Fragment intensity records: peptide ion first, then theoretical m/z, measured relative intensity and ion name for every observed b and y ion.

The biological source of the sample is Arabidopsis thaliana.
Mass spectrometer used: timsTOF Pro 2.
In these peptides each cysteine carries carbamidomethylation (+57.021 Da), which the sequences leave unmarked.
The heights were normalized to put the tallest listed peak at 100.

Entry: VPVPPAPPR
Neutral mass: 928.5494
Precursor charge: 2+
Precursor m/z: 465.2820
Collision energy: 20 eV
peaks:
296.197 : 58 (b3)
369.224 : 51 (y3)
393.250 : 73 (b4)
440.262 : 69 (y4)
537.314 : 100 (y5)
634.367 : 80 (y6)
733.436 : 62 (y7)
830.488 : 29 (y8)

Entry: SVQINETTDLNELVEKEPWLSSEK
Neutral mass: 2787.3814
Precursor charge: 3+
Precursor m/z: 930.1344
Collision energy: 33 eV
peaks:
315.166 : 54 (b3)
428.250 : 70 (b4)
542.293 : 36 (b5)
671.336 : 100 (b6)
772.384 : 38 (b7)
844.430 : 45 (y14(2+))
873.431 : 43 (b8)
1009.010 : 49 (y17(2+))
1059.534 : 50 (y18(2+))
1181.076 : 55 (y20(2+))
1232.616 : 57 (y10)
1237.619 : 50 (y21(2+))

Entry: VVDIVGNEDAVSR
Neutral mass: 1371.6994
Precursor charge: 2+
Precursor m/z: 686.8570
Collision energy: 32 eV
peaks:
314.171 : 61 (b3)
427.255 : 63 (b4)
432.257 : 42 (y4)
526.324 : 36 (b5)
547.283 : 45 (y5)
676.326 : 36 (y6)
790.369 : 42 (y7)
826.430 : 47 (b8)
847.390 : 100 (y8)
946.459 : 75 (y9)
1012.495 : 39 (b10)
1059.543 : 43 (y10)
1111.563 : 42 (b11)
1174.570 : 48 (y11)

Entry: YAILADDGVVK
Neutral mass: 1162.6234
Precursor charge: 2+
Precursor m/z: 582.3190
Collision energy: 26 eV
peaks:
402.271 : 72 (y4)
632.325 : 59 (y6)
703.362 : 100 (y7)
816.446 : 66 (y8)
929.530 : 78 (y9)
1000.567 : 93 (y10)

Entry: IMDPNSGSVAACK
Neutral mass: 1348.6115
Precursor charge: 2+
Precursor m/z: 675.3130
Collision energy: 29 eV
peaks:
378.181 : 32 (y3)
457.212 : 100 (b4)
548.286 : 77 (y5)
658.286 : 9 (b6)
692.340 : 19 (y7)
990.467 : 82 (y10)
1105.494 : 75 (y11)
1236.535 : 38 (y12)

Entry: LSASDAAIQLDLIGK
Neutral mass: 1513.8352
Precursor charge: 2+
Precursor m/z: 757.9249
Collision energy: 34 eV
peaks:
430.302 : 91 (y4)
474.219 : 47 (b5)
545.257 : 67 (b6)
545.329 : 37 (y5)
616.294 : 72 (b7)
658.413 : 75 (y6)
729.378 : 44 (b8)
786.472 : 83 (y7)
899.556 : 100 (y8)
970.520 : 44 (b10)
970.593 : 58 (y9)
1041.630 : 36 (y10)
1156.657 : 31 (y11)
1243.689 : 40 (y12)
1311.715 : 38 (b13)
1401.758 : 63 (y14)

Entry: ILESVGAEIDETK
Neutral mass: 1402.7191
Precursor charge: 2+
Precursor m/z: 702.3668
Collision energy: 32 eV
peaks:
377.203 : 59 (y3)
492.230 : 100 (y4)
605.314 : 26 (y5)
734.357 : 49 (y6)
799.420 : 13 (b8)
805.394 : 45 (y7)
862.415 : 50 (y8)
912.504 : 23 (b9)
961.484 : 5 (y9)
1048.516 : 13 (y10)
1177.558 : 46 (y11)
1290.642 : 41 (y12)

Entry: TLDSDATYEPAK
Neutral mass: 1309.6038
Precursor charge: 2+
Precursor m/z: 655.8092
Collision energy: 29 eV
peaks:
315.203 : 100 (y3)
444.245 : 70 (y4)
708.356 : 39 (y6)
779.393 : 78 (y7)
894.420 : 60 (y8)
981.452 : 34 (y9)
1096.479 : 72 (y10)

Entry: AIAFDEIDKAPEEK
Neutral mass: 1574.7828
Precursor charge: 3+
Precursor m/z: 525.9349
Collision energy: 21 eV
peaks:
465.251 : 100 (y8(2+))
502.251 : 52 (y4)
502.258 : 81 (b9(2+))
573.288 : 47 (y5)
586.303 : 91 (b11(2+))
587.285 : 74 (y10(2+))
696.338 : 69 (y12(2+))
752.880 : 94 (y13(2+))
816.410 : 35 (y7)
1173.563 : 22 (y10)

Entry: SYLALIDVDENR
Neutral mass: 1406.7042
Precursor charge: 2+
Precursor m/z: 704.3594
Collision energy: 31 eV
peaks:
251.103 : 100 (b2)
289.162 : 76 (y2)
364.187 : 79 (b3)
418.204 : 87 (y3)
435.224 : 88 (b4)
533.231 : 49 (y4)
548.308 : 47 (b5)
632.300 : 6 (y5)
661.392 : 59 (b6)
747.327 : 75 (y6)
860.411 : 53 (y7)
973.495 : 51 (y8)
1044.532 : 48 (y9)
1157.616 : 49 (y10)

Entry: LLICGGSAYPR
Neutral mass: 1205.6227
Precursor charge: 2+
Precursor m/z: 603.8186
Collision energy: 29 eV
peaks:
435.235 : 80 (y3)
506.272 : 72 (y4)
593.304 : 45 (y5)
650.326 : 30 (y6)
707.347 : 49 (y7)
867.378 : 100 (y8)
980.462 : 55 (y9)

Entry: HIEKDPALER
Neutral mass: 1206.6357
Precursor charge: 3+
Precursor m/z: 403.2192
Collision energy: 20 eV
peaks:
312.161 : 90 (b5(2+))
360.687 : 32 (b6(2+))
380.193 : 64 (b3)
417.246 : 56 (y3)
488.283 : 25 (y4)
535.796 : 100 (y9(2+))
585.336 : 59 (y5)
623.315 : 43 (b5)
700.362 : 94 (y6)
957.500 : 33 (y8)

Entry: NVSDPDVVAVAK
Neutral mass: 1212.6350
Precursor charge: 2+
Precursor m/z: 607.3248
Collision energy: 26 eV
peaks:
214.119 : 100 (b2)
416.178 : 29 (b4)
701.419 : 23 (y7)
727.326 : 40 (b7)
798.472 : 63 (y8)
826.394 : 46 (b8)
913.499 : 50 (y9)
1000.531 : 88 (y10)